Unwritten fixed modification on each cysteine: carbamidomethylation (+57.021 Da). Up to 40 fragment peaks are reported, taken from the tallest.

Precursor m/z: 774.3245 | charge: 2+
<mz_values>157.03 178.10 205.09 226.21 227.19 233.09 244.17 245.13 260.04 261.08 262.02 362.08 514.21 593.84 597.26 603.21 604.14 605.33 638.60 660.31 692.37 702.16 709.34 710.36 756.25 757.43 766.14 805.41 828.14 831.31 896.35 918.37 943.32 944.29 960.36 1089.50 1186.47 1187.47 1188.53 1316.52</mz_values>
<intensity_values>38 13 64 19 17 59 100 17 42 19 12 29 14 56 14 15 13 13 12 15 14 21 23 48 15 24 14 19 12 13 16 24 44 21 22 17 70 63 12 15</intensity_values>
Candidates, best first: {"TMEPEEEVEDDPK": "99%"}
Mods: none; Chemical formula: C63H98N14O29S; Intensity explained: 56%; Cleavages seen: 8 of 12; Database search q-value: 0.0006; Species: Homo sapiens; Residues whose order the peaks leave open: T1-M2, E9-D11, P12-K13
Assignments: [(205.09, "a2+"), (226.21, "y2-H2O+"), (233.09, "b2+"), (244.17, "y2+"), (362.08, "b3+"), (593.84, "y10++"), (603.21, "y5+"), (702.16, "y6+"), (831.31, "y7+"), (943.32, "y8-NH3+"), (944.29, "y8-NH3+ iso1"), (960.36, "y8+"), (1089.50, "y9+"), (1186.47, "y10+"), (1187.47, "y10+ iso1")]

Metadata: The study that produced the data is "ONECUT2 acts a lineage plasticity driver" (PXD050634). Organism(s): Homo sapiens. The protease here was trypsin. Mass spectrometer: Orbitrap Fusion Lumos. MS2 resolution: low (0.5 m/z tolerance).